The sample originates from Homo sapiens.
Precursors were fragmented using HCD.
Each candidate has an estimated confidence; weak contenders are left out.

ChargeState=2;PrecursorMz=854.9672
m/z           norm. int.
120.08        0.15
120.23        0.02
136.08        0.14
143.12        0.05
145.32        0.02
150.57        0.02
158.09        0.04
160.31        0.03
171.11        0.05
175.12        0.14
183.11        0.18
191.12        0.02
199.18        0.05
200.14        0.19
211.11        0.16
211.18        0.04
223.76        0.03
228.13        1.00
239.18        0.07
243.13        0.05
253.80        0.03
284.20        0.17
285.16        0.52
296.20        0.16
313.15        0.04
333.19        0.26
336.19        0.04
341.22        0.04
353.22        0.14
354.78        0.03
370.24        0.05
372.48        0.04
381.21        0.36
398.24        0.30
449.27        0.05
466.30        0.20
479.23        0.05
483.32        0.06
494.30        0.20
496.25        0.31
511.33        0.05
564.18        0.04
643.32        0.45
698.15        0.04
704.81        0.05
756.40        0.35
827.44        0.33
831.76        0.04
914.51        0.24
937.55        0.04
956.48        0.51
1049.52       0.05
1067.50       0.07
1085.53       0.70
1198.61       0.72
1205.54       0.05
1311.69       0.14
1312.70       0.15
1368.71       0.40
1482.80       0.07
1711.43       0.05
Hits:
#1 INLGLLEEALFYGTR, almost certain, 99%
Formula: C79H125N19O23 | Calculated mass: 1707.9196 Da | Cleavages seen: 12 of 14 | Taxon: Homo sapiens | Residues the ladder does not order: I1-N2, G13-T14
Assigned peaks: [(120.08, "imm F"), (136.08, "imm Y"), (143.12, "LG-CO internal"), (158.09, "y1-NH3"), (171.11, "LG internal"), (175.12, "y1"), (200.14, "a2"), (211.11, "b2-NH3"), (228.13, "b2"), (243.13, "LE internal"), (284.20, "LGL internal"), (285.16, "NLG internal"), (333.19, "y3"), (341.22, "b3"), (370.24, "a4"), (381.21, "b4-NH3"), (398.24, "b4"), (479.23, "y4-NH3"), (494.30, "b5-NH3"), (496.25, "y4"), (511.33, "b5"), (643.32, "y5"), (756.40, "y6"), (827.44, "y7"), (956.48, "y8"), (1085.53, "y9"), (1198.61, "y10"), (1311.69, "y11"), (1312.70, "y11 M+1"), (1368.71, "y12")]